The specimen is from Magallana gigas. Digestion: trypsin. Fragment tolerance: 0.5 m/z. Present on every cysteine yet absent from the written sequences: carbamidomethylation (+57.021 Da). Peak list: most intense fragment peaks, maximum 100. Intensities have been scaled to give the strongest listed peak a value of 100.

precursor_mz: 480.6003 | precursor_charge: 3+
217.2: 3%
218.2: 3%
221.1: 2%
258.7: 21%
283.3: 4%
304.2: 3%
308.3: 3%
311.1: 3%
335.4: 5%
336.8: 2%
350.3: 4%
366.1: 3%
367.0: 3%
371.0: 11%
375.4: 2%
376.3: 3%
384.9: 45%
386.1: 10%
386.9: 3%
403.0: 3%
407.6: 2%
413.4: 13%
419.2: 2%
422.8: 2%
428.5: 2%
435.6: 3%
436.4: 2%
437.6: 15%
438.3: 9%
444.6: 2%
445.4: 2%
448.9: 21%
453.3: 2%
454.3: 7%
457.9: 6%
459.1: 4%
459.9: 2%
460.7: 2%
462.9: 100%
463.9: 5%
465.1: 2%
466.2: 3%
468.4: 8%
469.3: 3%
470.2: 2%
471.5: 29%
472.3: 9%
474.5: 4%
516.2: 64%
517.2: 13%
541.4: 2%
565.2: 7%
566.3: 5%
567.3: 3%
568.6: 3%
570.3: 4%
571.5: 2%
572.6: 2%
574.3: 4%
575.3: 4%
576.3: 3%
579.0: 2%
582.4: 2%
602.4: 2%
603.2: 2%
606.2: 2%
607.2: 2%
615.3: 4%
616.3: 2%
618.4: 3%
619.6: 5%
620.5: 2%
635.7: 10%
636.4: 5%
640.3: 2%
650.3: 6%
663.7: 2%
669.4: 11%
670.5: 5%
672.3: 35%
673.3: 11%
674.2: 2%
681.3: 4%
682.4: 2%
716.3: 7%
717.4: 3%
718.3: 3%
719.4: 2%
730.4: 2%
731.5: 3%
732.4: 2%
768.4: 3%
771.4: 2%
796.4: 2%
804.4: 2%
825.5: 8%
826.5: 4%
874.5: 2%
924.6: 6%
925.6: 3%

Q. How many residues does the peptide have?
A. Number of residues: 13.

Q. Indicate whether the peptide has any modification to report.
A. Nope.

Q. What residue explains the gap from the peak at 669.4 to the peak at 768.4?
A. Gap of 99.0 observed, consistent with residue mass 99.1 for valine (V).

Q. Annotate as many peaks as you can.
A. 304.2 y2 +ER; 516.2 y4 +PD; 258.7 y4 2+; 615.3 y5 +V; 672.3 y6 +G; 771.4 y7 +V; 570.3 b5; 669.4 b6 +V; 768.4 b7 +V; 384.9 b7 2+; 825.5 b8 +G; 413.4 b8 2+; 924.6 b9 +V; 462.9 b9 2+; 517.2 y4 iso1; 616.3 y5 iso1; 670.5 b6 iso1; 673.3 y6 iso1; 826.5 b8 iso1; 925.6 b9 iso1

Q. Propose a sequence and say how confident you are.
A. VKDVQVVGVPDER, 98%

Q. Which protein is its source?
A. Medium-chain acyl-CoA ligase ACSF2, mitochondrial (CGI_10015331, K1R4C4), residues 520 to 532 (shared; other genes: 3).

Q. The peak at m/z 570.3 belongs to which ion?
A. Ion: b5. m/z: 570.3. Corresponds to the first 5 residues (VKDVQ), charge 1+.